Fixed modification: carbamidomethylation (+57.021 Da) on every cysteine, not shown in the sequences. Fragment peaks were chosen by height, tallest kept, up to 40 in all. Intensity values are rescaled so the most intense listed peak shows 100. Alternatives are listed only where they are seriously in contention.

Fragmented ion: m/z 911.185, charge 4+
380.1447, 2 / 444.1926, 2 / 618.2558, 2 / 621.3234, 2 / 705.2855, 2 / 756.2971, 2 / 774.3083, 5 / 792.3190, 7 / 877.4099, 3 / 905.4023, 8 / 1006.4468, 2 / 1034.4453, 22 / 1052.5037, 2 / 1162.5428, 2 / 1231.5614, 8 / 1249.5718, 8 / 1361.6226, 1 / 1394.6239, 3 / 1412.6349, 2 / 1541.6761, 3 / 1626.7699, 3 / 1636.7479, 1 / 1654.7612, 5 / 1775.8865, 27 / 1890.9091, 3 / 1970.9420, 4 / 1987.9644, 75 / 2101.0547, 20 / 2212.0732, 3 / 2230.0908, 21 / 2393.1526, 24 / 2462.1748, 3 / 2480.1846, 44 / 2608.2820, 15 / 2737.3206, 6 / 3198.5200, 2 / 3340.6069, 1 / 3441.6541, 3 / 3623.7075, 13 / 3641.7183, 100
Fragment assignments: 1775.8865 = y(15)+, 1890.9091 = y(16)+, 1987.9644 = y(17)+, 2101.0547 = y(18)+, 2230.0908 = y(19)+, 2393.1526 = y(20)+, 2480.1846 = y(21)+, 2608.2820 = y(22)+, 2737.3206 = y(23)+, 3198.5200 = y(28)+, 3340.6069 = y(30)+, 444.1926 = b(5)+, 618.2558 = b(7)+, 705.2855 = b(8)+, 792.3190 = b(9)+, 905.4023 = b(10)+, 1034.4453 = b(11)+, 1162.5428 = b(12)+, 1249.5718 = b(13)+, 1412.6349 = b(14)+, 1541.6761 = b(15)+, 1654.7612 = b(16)+, 1361.6226 = y(11)-NH3+, 1970.9420 = y(17)-NH3+, 2212.0732 = y(19)-H2O+, 2462.1748 = y(21)-H2O+, 1626.7699 = y(29)-NH3++, 774.3083 = b(9)-H2O+, 1231.5614 = b(13)-H2O+, 1394.6239 = b(14)-H2O+, 1636.7479 = b(16)-H2O+, 877.4099 = a(10)+, 1006.4468 = a(11)+, 3641.7183 = precursor+, 380.1447 = int SYE
Peptide: M(+15.99)AT(-18.01)AASSSSLEKSYELPDGQVITIGNERFRCPE, probability 0.35
Observed mass: 3640.711 Da

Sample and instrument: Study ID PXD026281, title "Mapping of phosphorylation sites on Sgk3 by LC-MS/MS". The biological source of the sample is Homo sapiens. Conditions of this sample: strain: HEK 293T cells (expression host); material: purified recombinant Sgk3 protein; extract: GluC digest. The sample was digested using Glu-C. Analysis was carried out on Q Exactive. Processing: isotope clusters collapsed and converted to charge 1; other peaks left as measured.